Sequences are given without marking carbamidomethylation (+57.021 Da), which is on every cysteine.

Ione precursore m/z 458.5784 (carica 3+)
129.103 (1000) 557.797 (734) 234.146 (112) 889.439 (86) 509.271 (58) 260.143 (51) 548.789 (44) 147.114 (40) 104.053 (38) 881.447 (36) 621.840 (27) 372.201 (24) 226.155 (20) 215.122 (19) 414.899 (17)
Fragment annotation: 147.114 y1; 234.146 y2; 889.439 y8; 509.271 y9²⁺; 557.797 y10²⁺; 372.201 y10³⁺; 621.840 y11²⁺; 414.899 y11³⁺; 260.143 b2; 129.103 y1-H2O; 548.789 y10-H2O²⁺; 226.155 internal KP; 104.053 imm. M
Potential peptides:
#1 MKPKGERPSESK, almost certain
PTMs: none; Formula: C57H100N18O19S; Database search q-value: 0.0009; From protein: Sulfate/thiosulfate import ATP-binding protein CysA (cysA, Q88CL2); Organism: Pseudomonas putida; Residues whose order the peaks leave open: G5-E10

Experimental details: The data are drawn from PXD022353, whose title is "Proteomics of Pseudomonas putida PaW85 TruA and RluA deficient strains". The origin of the sample is Pseudomonas putida KT2440. For digestion, trypsin was used. Spectrometer: LTQ Orbitrap XL.